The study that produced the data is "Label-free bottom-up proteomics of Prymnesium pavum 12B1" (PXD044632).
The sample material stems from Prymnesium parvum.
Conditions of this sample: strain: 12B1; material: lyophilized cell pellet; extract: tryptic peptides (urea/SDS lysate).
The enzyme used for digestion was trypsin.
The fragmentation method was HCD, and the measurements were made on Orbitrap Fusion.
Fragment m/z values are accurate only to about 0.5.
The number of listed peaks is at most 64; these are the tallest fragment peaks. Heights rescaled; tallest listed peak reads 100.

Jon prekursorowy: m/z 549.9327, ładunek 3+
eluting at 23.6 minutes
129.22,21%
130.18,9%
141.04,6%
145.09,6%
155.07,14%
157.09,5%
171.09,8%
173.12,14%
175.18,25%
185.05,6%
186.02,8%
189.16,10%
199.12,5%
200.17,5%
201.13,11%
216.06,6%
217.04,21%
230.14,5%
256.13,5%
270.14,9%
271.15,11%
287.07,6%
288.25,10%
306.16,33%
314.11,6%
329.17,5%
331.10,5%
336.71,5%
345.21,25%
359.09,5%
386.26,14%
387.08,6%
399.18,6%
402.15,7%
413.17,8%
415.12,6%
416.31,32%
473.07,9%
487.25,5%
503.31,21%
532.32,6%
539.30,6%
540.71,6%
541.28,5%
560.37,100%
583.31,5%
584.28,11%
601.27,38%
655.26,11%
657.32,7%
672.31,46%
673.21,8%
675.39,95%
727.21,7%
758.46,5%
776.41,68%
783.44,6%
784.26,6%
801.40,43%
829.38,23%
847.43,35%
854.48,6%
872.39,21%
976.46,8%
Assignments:
  175.18 y1 +R
  288.25 y2 +L
  345.21 y3 +G
  173.12 y3^2
  416.31 y4 +A
  503.31 y5 +S
  560.37 y6 +G
  675.39 y7 +D
  776.41 y8 +T
  847.43 y9 +A
  976.46 y10 +E
  200.17 b2 +KA
  271.15 b3 +A
  386.26 b4 +D
  601.27 b6 +TN
  672.31 b7 +A
  336.71 b7^2
  801.40 b8 +E
  872.39 b9 +A
  157.09 y1-18
  270.14 y2-18
  657.32 y7-18
  583.31 b6-18
  584.28 b6-17
  655.26 b7-17
  783.44 b8-18
  854.48 b9-18
  673.21 b7 M+1
Proposed sequence: KAADTNAEATDGSAGLR
Certainty: secure
Close rivals: none found
Monoisotopic mass: 1646.7860 Da
Mass error: -5.9 ppm
Intensity explained: 69%
Species: Prymnesium parvum
Precursor neutral mass: 1646.776 Da
Residues whose order the peaks leave open: K1-A2, T5-N6